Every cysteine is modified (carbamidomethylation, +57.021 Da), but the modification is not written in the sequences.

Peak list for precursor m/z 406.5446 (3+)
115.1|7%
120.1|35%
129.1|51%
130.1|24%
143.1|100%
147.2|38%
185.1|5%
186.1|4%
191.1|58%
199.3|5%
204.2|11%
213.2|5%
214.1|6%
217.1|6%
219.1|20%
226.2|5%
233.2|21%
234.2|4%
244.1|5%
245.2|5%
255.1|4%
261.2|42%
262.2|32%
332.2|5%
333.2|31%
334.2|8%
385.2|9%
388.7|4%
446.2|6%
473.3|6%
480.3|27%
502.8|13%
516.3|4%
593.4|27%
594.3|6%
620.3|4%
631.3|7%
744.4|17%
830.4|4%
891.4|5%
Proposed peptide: GGVLDRFPDGGK [0.99]
Calculated mass: 1216.6200 Da
Precursor error: -6.6 ppm
Intensity explained: 35%
Protein match: NADH-cytochrome b5 reductase (AB1Y20_023519, A0AB34JGY7)
Protein positions: 151-162
Species: Prymnesium parvum
Neutral mass: 1216.612 Da
Order not fixed by the main ion series: P8-D9
Interpreted peaks:
- y1, 147.2
- y2, 204.2
- y3, 261.2
- y5, 473.3
- y6, 620.3
- y7(2+), 388.7
- y8, 891.4
- y8(2+), 446.2
- y9(2+), 502.8
- b2, 115.1
- b3, 214.1
- y1-H2O, 129.1
- y3-NH3, 244.1
- Imm-F, 120.1

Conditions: Sample origin: Prymnesium parvum. Sample conditions: strain: 12B1; material: lyophilized cell pellet; extract: tryptic peptides (urea/SDS lysate). Proteolytic enzyme: trypsin. Acquisition: HCD on Orbitrap Fusion. Expect fragment mass errors of up to 0.5 m/z.